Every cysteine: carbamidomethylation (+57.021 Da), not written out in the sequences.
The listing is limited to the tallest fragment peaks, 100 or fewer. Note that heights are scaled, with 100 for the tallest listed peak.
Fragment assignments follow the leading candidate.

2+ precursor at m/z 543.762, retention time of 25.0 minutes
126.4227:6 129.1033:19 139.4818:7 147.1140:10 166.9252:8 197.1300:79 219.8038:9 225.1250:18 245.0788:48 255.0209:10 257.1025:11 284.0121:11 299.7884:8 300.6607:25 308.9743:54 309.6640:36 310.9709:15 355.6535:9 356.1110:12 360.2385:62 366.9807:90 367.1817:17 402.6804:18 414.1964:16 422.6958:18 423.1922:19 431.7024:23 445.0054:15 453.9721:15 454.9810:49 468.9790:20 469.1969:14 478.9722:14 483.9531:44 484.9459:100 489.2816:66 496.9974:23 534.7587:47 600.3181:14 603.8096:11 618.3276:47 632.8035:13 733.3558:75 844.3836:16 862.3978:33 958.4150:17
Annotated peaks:
m/z 147.1140: y1+ +K
m/z 360.2385: y3+ +GR
m/z 489.2816: y4+ +E
m/z 618.3276: y5+ +E
m/z 309.6640: y5++
m/z 733.3558: y6+ +D
m/z 367.1817: y6++
m/z 862.3978: y7+ +E
m/z 431.7024: y7++
m/z 225.1250: b2+ +(-17.03)-QL
m/z 469.1969: b4+ +ED
m/z 129.1033: y1-H2O+
m/z 600.3181: y5-H2O+
m/z 300.6607: y5-H2O++
m/z 844.3836: y7-H2O+
m/z 422.6958: y7-H2O++
m/z 423.1922: y7-NH3++
m/z 197.1300: a2+
m/z 534.7587: precursor-H2O++
m/z 245.0788: internal ED
Leading candidate: (-17.03)-QLEDEEGRK, 99%
Modified residues: cyclisation to pyroglutamate on the N-terminus
Share of listed intensity explained: 53%
Backbone bonds with an ion: 6 of 8
Taxon: Homo sapiens
Precursor neutral mass: 1085.509 Da
Residues whose order the peaks leave open: Q1-L2, G7-R8

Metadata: This one is from Homo sapiens. Enzymatic digestion was performed using trypsin. The spectra were recorded with HCD fragmentation.